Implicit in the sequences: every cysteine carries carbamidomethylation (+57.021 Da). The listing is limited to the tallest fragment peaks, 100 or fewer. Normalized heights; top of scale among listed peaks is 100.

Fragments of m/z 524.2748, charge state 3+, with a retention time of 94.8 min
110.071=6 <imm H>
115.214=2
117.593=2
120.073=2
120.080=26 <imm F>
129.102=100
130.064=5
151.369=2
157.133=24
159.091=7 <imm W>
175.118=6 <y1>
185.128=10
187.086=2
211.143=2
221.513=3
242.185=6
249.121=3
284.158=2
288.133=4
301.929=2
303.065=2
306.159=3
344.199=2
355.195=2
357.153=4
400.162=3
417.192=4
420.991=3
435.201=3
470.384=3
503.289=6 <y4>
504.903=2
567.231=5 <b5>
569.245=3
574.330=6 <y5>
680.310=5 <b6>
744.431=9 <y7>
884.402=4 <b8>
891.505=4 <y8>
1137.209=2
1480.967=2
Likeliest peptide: HN[Deamidated]GWALFGLAQSLR, 95%
PTMs: deamidation on N2
Chemical formula: C72H107N21O19
Precursor error: -1.7 ppm
Protein's organism: Nitrospira moscoviensis
Residues the ladder does not order: H1-A5, Q11-L13

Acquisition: Sampled organism(s): Nitrospira moscoviensis. Conditions of this sample: run type: fraction series; strain: M-1; genome: NZ_CP011801.1; material: cells; medium: NOB mineral salts medium with nitrite; setting: membrane bioreactor, steady state; extract: soluble protein fraction, high pH reversed-phase fractionated; fraction: high pH fraction 8. The proteins underwent trypsin digestion. Note that the instrument was Q Exactive.